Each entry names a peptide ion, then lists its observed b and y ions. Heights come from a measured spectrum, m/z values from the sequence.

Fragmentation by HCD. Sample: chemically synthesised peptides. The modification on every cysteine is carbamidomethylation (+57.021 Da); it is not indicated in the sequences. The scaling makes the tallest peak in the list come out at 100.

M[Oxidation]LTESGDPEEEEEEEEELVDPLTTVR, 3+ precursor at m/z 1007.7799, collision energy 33
175.119 57 <y1>;
261.127 25 <b2>;
686.420 100 <y6>;
750.297 18 <b7>;
801.446 52 <y7>;
900.515 47 <y8>;
1013.599 13 <y9>

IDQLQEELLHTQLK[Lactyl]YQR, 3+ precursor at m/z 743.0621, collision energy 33
175.119 25 <y1>;
229.118 38 <b2>;
303.178 9 <y2>;
357.177 69 <b3>;
466.241 25 <y3>;
470.261 7 <b4>;
573.307 34 <y8++>;
629.849 10 <y9++>;
666.357 24 <y4>;
686.391 9 <y10++>;
750.912 14 <y11++>;
779.441 26 <y5>;
815.433 30 <y12++>;
856.405 3 <b7>;
879.463 28 <y13++>;
907.500 35 <y6>;
936.005 31 <y14++>;
969.489 3 <b8>;
1000.034 5 <y15++>;
1008.547 91 <y7>;
1057.547 18 <y16++>;
1145.606 100 <y8>;
1258.690 39 <y9>;
1371.774 15 <y10>;
1500.817 9 <y11>;
1629.859 7 <y12>;
1757.918 3 <y13>

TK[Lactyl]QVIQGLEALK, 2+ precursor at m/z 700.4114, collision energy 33
147.113 100 <y1>;
260.197 18 <y2>;
302.171 90 <b2>;
331.234 36 <y3>;
414.235 5 <b7++>;
430.230 50 <b3>;
460.277 17 <y4>;
529.298 22 <b4>;
630.382 36 <y6>;
758.441 30 <y7>;
871.525 63 <y8>;
970.593 53 <y9>;
1069.589 11 <b9>;
1098.652 60 <y10>

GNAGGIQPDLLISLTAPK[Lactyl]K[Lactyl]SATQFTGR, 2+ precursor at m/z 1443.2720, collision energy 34
175.119 22 <y1>;
232.140 10 <y2>;
608.315 10 <y5>;
709.363 12 <y6>;
780.400 13 <y7>;
867.432 24 <y8>;
1067.548 10 <y9>;
1364.717 100 <y11>;
1435.754 34 <y12>;
1536.802 31 <y13>;
1736.918 51 <y15>;
1850.002 22 <y16>;
1963.086 11 <y17>

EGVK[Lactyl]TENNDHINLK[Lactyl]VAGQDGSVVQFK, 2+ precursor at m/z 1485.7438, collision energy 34
147.113 32 <y1>;
294.181 59 <y2>;
422.240 49 <y3>;
521.308 71 <y4>;
620.377 21 <y5>;
764.430 100 <y7>;
879.457 25 <y8>;
1064.537 68 <y10>;
1135.574 84 <y11>;
1196.518 46 <b10>;
1234.643 45 <y12>;
1423.645 28 <b12>;
1536.729 43 <b13>;
1736.845 24 <b14>

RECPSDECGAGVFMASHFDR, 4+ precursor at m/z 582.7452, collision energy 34
175.119 52 <y1>;
223.594 4 <b3++>;
272.121 2 <b4++>;
286.151 13 <b2>;
287.640 6 <y4++>;
290.146 19 <y2>;
315.637 5 <b5++>;
331.156 6 <y5++>;
366.675 7 <y6++>;
373.150 3 <b6++>;
432.195 15 <y7++>;
437.214 16 <y3>;
437.672 2 <b7++>;
446.182 97 <b3>;
505.729 33 <y8++>;
543.234 4 <b4>;
546.198 2 <b9++>;
555.263 7 <y9++>;
574.273 30 <y4>;
581.716 2 <b10++>;
583.774 41 <y10++>;
619.293 9 <y11++>;
630.266 35 <b5>;
647.803 19 <y12++>;
661.305 48 <y5>;
727.819 6 <y13++>;
732.342 80 <y6>;
745.293 100 <b6>;
863.383 63 <y7>;
874.336 54 <b7>;
1010.451 89 <y8>;
1034.367 5 <b8>;
1091.388 8 <b9>;
1109.520 7 <y9>;
1166.541 16 <y10>;
1219.447 3 <b11>;
1237.578 5 <y11>;
1294.600 5 <y12>

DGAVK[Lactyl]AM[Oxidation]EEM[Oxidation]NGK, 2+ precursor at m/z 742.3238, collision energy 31
147.113 13 <y1>;
173.056 25 <b2>;
204.134 3 <y2>;
244.093 100 <b3>;
318.177 12 <y3>;
343.161 31 <b4>;
362.153 1 <y6++>;
465.213 12 <y4>;
471.189 3 <y8++>;
543.277 7 <b5>;
571.247 16 <y9++>;
594.255 11 <y5>;
614.314 5 <b6>;
620.781 6 <y10++>;
656.300 8 <y11++>;
723.298 10 <y6>;
761.350 3 <b7>;
870.333 23 <y7>;
941.370 33 <y8>;
1141.486 19 <y9>;
1240.555 1 <y10>;
1337.535 1 <b12>